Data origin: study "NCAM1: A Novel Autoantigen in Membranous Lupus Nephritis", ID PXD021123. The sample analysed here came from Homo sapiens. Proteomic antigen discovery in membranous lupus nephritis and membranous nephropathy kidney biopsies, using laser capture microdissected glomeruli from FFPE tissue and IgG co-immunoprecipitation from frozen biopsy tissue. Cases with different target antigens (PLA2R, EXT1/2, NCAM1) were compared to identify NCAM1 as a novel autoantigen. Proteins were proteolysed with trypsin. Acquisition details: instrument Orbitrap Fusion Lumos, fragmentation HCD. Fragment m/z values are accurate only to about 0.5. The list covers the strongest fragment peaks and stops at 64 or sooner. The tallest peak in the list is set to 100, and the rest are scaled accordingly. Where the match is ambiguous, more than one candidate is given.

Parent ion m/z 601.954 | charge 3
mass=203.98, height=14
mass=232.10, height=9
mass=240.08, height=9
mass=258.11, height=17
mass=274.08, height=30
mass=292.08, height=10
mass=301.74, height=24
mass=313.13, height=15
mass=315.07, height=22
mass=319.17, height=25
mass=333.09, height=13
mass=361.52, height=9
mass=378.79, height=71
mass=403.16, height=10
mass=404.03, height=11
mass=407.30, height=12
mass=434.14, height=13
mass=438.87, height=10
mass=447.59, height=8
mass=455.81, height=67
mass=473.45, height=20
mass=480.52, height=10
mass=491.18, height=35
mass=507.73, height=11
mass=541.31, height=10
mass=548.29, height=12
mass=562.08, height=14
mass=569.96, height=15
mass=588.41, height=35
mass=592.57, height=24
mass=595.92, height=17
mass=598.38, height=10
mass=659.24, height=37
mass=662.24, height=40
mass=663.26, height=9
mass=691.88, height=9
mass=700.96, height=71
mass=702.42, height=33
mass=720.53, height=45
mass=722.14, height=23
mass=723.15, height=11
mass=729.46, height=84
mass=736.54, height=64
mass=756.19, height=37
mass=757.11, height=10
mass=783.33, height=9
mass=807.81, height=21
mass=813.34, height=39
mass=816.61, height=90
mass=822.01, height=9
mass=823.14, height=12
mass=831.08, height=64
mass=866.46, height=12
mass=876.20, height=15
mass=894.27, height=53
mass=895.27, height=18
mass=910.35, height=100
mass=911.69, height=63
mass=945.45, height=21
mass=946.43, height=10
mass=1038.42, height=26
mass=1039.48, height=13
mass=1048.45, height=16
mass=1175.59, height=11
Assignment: no peptide assigned
Precursor neutral mass: 1802.840 Da